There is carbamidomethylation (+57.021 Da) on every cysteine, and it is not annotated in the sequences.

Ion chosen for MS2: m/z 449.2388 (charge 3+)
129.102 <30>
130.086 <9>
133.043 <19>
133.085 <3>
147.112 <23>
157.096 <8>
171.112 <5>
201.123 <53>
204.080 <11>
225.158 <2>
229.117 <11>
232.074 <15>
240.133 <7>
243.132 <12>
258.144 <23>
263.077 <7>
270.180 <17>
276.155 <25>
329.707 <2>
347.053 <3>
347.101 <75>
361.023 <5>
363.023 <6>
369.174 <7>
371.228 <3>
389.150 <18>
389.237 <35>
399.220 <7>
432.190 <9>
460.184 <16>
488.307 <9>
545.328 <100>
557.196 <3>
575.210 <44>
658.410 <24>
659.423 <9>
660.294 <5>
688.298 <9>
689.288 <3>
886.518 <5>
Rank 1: DICADILGVLEK (very strong)
Matched intensity: 92%
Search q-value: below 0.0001
Species: Nasonia vitripennis
Fragment assignments:
129.102 <30> (y1-H2O)
130.086 <9> (y1-NH3)
133.043 <19> (imm(C(cam)))
133.085 <3> (none)
147.112 <23> (y1)
157.096 <8> (internal-GV)
171.112 <5> (internal-LG)
201.123 <53> (a2)
204.080 <11> (internal-CA-CO)
225.158 <2> (none)
229.117 <11> (b2)
232.074 <15> (internal-CA)
240.133 <7> (none)
243.132 <12> (internal-LE)
258.144 <23> (y2-H2O)
263.077 <7> (none)
270.180 <17> (internal-LGV)
276.155 <25> (y2)
329.707 <2> (y6(2+))
347.053 <3> (none)
347.101 <75> (internal-CAD)
361.023 <5> (none)
363.023 <6> (none)
369.174 <7> (none)
371.228 <3> (y3-H2O)
389.150 <18> (b3)
389.237 <35> (y3)
399.220 <7> (internal-DILG)
432.190 <9> (a4)
460.184 <16> (b4)
488.307 <9> (y4)
545.328 <100> (y5)
557.196 <3> (b5-H2O)
575.210 <44> (b5)
658.410 <24> (y6)
659.423 <9> (none)
660.294 <5> (a6)
688.298 <9> (b6)
689.288 <3> (none)
886.518 <5> (y8)

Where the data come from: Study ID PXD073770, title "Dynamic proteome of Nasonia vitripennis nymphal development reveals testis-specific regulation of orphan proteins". The sample analysed here came from Nasonia vitripennis. The peptides come from proteins digested with trypsin. The data come from Q Exactive HF.